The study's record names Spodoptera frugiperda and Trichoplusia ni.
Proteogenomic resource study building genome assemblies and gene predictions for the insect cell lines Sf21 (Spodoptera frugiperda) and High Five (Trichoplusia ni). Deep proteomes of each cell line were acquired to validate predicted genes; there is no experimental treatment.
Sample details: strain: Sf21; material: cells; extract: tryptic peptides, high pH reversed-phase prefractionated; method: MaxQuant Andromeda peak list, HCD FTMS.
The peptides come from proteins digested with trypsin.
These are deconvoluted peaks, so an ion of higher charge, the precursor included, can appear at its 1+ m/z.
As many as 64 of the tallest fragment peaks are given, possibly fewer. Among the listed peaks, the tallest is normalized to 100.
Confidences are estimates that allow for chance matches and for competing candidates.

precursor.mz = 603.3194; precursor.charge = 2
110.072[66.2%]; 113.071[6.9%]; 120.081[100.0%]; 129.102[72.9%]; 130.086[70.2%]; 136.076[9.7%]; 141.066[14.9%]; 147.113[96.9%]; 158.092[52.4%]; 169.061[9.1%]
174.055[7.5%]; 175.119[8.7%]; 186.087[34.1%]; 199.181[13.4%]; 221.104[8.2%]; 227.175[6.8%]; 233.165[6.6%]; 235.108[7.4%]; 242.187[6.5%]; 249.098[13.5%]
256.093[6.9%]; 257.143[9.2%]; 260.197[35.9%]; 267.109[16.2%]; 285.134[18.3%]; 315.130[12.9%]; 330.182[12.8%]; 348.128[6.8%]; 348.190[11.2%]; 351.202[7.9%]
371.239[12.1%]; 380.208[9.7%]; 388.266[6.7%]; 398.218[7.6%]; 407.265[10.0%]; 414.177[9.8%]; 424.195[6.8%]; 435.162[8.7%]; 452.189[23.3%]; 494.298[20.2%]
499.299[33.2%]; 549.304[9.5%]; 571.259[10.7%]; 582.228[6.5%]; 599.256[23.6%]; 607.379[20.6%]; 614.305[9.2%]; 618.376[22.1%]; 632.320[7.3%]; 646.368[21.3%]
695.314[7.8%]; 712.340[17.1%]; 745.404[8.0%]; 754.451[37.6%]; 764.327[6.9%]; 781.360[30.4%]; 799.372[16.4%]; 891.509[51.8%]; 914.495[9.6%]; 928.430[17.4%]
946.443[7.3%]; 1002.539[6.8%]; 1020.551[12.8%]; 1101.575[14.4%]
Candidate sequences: {"NAEHFLSFLK": "confident, 99%"}
Mods: none | Formula: C57H84N14O15 | Theoretical neutral mass: 1204.6241 Da | Mass error: +0.2 ppm | Share of listed intensity explained: 78% | Bonds covered: 8 of 9 | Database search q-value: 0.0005 | Neutral mass: 1204.624 Da | Order not shown by the fragments: N1-A2
Fragment assignments:
120.081  immonium F
147.113  y1
129.102  y1-H2O
130.086  y1-NH3
110.072  immonium H
158.092  a2
891.509  y7
754.451  y6
260.197  y2
186.087  b2
781.360  b7-H2O
599.256  b5
452.189  b4
607.379  y5
494.298  y4
285.134  int HF
928.430  b8-H2O
712.340  b6
799.372  b7
267.109  int EH
249.098  int EH-H2O
315.130  b3
330.182  int FLS-H2O
1020.551  y8
348.190  int FLS
571.259  a5
407.265  y3
414.177  int EHF
169.061  b2-NH3
435.162  b4-NH3
695.314  b6-NH3
398.218  int HFL
235.108  int SF
946.443  b8
1002.539  y8-H2O
424.195  a4
582.228  b5-NH3
242.187  y2-H2O